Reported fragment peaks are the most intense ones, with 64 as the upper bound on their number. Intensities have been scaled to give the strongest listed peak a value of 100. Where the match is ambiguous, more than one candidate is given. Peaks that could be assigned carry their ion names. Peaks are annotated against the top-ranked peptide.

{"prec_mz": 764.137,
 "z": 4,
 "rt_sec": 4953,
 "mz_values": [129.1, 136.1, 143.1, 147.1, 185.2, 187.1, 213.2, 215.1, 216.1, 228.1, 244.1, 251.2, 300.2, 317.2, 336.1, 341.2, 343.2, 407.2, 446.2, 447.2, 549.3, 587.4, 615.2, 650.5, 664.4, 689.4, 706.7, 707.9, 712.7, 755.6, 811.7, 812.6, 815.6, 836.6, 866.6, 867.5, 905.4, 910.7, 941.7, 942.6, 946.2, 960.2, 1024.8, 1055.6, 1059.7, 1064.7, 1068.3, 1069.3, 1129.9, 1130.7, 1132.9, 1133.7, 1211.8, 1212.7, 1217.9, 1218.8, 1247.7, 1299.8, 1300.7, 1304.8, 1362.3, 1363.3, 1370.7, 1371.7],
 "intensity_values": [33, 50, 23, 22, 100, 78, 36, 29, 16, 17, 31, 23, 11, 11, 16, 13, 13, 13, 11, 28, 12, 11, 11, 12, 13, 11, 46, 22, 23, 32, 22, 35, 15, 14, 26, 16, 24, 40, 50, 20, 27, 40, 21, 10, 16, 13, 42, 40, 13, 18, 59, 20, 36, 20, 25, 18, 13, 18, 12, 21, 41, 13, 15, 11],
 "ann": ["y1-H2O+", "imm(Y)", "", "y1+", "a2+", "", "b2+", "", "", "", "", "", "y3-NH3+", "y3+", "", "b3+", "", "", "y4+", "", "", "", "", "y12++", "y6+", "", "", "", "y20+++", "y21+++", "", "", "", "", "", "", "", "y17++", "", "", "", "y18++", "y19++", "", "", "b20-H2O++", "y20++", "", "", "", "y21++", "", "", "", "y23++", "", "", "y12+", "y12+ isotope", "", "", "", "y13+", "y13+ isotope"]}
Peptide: LVQDYGLESEVAQHLAATYGDKAFEVAK via the M+1 peak
Confidence: probable, 85%
Competing matches: none found
Mods: none | Chemical formula: C137H210N34O45 | Monoisotopic mass: 3051.5189 Da | Intensity explained: 42% | Backbone bonds with an ion: 14 of 27 | From protein: Glycerol-3-phosphate dehydrogenase, mitochondrial (GPD2, P43304) | Residues: 483-510 | Protein's organism: Homo sapiens | Precursor neutral mass: 3052.519 Da (M+1 peak)

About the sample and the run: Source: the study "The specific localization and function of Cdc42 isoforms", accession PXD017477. The sample was obtained from Homo sapiens. The proteins were cleaved with trypsin. For these measurements the instrument was Orbitrap Fusion and fragmentation was done by HCD. Fragments were measured at unit resolution, so match them within 0.5 m/z.